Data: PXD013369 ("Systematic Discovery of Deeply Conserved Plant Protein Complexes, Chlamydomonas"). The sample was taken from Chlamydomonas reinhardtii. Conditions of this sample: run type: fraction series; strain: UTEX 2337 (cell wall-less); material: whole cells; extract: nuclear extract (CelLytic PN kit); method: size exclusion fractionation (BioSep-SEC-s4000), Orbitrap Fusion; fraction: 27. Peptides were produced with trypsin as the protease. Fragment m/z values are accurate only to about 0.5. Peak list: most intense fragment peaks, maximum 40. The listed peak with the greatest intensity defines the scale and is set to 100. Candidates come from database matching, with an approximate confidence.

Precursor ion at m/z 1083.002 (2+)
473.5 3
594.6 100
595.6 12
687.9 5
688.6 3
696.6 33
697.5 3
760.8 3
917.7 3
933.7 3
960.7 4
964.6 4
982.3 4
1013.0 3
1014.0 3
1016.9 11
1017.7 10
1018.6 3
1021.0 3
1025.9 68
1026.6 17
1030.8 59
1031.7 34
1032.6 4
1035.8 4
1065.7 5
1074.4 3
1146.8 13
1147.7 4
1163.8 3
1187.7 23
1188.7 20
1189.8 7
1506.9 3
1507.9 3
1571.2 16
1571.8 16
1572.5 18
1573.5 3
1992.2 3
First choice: DSPFIVDNNQGGGFVGDRDR, probability 90%
Modifications: none
Formula: C91H137N29O33
Share of listed intensity explained: 31%
Backbone bonds with an ion: 6 of 19
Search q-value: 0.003
Source protein: Phosphofructokinase domain-containing protein (CHLRE_06g262900v5, A8HX70)
Residues: 101-120
Protein's organism: Chlamydomonas reinhardtii
Precursor neutral mass: 2163.989 Da
Peak identities:
mz,ion
696.6,y(13)^2
933.7,y(17)^2
982.3,y(18)^2
1016.9,y(19)-18^2 or y(19)-17^2
1025.9,y(19)^2
1187.7,b(11)
1188.7,b(11)+i
1506.9,y(14)
1507.9,y(14)+i